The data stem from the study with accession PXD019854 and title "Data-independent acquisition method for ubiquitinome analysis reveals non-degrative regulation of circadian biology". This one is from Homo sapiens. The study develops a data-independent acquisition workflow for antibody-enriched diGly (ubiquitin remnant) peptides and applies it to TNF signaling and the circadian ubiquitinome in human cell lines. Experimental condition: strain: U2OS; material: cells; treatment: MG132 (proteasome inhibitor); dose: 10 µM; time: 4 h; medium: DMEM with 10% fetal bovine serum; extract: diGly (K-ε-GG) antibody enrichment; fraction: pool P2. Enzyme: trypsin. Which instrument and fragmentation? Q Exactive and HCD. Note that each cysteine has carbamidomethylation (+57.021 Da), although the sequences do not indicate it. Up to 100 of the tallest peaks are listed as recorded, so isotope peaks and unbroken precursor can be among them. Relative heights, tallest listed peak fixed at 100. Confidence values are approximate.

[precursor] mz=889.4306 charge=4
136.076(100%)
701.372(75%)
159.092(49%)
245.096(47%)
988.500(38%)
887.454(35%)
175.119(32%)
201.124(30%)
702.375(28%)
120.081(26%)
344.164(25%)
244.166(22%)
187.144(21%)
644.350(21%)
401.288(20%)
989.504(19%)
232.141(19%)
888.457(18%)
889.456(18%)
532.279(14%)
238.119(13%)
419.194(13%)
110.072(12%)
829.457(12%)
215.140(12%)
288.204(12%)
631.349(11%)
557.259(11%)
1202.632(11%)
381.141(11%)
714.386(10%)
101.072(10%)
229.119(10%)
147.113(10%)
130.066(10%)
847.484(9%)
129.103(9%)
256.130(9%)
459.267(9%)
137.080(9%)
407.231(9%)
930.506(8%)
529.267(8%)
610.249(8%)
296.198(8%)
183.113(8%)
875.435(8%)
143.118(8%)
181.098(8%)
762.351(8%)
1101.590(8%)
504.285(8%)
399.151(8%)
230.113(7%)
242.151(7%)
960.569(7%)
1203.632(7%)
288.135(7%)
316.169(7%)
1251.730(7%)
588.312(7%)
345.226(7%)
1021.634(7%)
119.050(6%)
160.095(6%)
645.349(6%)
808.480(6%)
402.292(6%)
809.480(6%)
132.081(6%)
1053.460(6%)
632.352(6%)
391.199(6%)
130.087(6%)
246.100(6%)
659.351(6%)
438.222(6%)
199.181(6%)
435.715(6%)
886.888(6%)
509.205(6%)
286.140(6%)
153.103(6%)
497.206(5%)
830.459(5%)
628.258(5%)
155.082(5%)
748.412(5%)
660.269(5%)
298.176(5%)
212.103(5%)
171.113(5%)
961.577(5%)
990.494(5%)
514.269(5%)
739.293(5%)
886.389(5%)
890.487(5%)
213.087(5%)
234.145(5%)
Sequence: DLGDGVYGFEYYPM[Oxidation]VPGTYIVTITWGGQNIGR
ID confidence: 98%
Modified residues: oxidation on M14 | Formula: C164H236N38O49S | Mass error: +1.9 ppm | Share of listed intensity explained: 67% | Residues the ladder does not order: D1-L2, D4-V6, Y7-E10, Y11-V21, G27-Q28
Peaks accounted for:
Q immonium	101.07
F immonium	120.08
Y immonium	136.08
Y immonium+i	137.08
int LG-CO	143.12
int PG	155.08
W immonium	159.09
W immonium+i	160.10
int LG	171.11
y1	175.12
int TI-CO	187.14
a2	201.12
int TI	215.14
b2	229.12
y2	232.14
int PGT-H2O	238.12
int PM[Oxidation]	245.10
int PM[Oxidation]+i	246.10
int PGT	256.13
b3	286.14
int TW	288.14
int PM[Oxidation]V	344.16
y3	345.23
int PGTY	419.19
y8-NH3²⁺	435.72
y4	459.27
int YGFE	497.21
a6	529.27
int PGTYI	532.28
b6	557.26
int PGTYIV	631.35
int PGTYIV+i	632.35
y6	644.35
y6+i	645.35
y7	701.37
y7+i	702.38
y8	887.45
y8+i	888.46
y8+2i	889.46
y9	988.50
y9+i	989.50
b10	1053.46
y10	1101.59
y11	1202.63
y11+i	1203.63
Another precursor seems to contribute: M[Oxidation]M[Oxidation]DEFEVNIHVPAPELQSDIIAITGLAANLDR, charge 4, m/z 889.45; its peaks: y5 588.31, y6 659.35, y8 829.46, y9 930.51